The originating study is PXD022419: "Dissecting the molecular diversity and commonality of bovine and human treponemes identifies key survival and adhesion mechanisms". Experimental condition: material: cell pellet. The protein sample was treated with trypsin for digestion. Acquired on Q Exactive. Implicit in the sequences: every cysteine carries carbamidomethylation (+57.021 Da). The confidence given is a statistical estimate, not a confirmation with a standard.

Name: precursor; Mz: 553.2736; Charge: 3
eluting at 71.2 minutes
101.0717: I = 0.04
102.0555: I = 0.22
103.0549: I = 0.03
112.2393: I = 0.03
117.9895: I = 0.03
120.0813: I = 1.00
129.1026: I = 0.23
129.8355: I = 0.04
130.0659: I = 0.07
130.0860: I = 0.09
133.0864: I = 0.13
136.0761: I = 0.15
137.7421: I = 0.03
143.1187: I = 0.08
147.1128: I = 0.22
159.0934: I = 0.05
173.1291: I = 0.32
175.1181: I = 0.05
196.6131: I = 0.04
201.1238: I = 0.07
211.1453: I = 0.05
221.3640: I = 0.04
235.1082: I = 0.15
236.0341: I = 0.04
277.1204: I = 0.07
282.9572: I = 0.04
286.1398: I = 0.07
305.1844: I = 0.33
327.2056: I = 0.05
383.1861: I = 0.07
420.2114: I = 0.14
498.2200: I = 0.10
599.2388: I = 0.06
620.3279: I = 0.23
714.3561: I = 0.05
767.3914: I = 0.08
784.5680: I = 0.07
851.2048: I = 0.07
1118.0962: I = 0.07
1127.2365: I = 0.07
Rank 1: ETGLDFVEFSLDGTK
ID confidence: 90%
Modifications: none
Calculated monoisotopic mass: 1656.7883 Da
Mass error: +6.4 ppm
Intensity explained: 72%
Cleavages seen: 6 of 14
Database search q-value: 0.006
Observed mass: 1656.799 Da
Peak assignments:
101.0717: I = 0.04 ?
102.0555: I = 0.22 a1
103.0549: I = 0.03 ?
112.2393: I = 0.03 ?
117.9895: I = 0.03 ?
120.0813: I = 1.00 imm F
129.1026: I = 0.23 y1-18
129.8355: I = 0.04 ?
130.0659: I = 0.07 ?
130.0860: I = 0.09 y1-17
133.0864: I = 0.13 ?
136.0761: I = 0.15 ?
137.7421: I = 0.03 ?
143.1187: I = 0.08 ?
147.1128: I = 0.22 y1
159.0934: I = 0.05 ?
173.1291: I = 0.32 int SL-28
175.1181: I = 0.05 ?
196.6131: I = 0.04 ?
201.1238: I = 0.07 int SL
211.1453: I = 0.05 ?
221.3640: I = 0.04 ?
235.1082: I = 0.15 int FS
236.0341: I = 0.04 ?
277.1204: I = 0.07 int EF
282.9572: I = 0.04 ?
286.1398: I = 0.07 int GLD
305.1844: I = 0.33 y3
327.2056: I = 0.05 ?
383.1861: I = 0.07 b4-18
420.2114: I = 0.14 y4
498.2200: I = 0.10 b5-18
599.2388: I = 0.06 ?
620.3279: I = 0.23 y6
714.3561: I = 0.05 y13(2+)
767.3914: I = 0.08 y7
784.5680: I = 0.07 ?
851.2048: I = 0.07 ?
1118.0962: I = 0.07 ?
1127.2365: I = 0.07 ?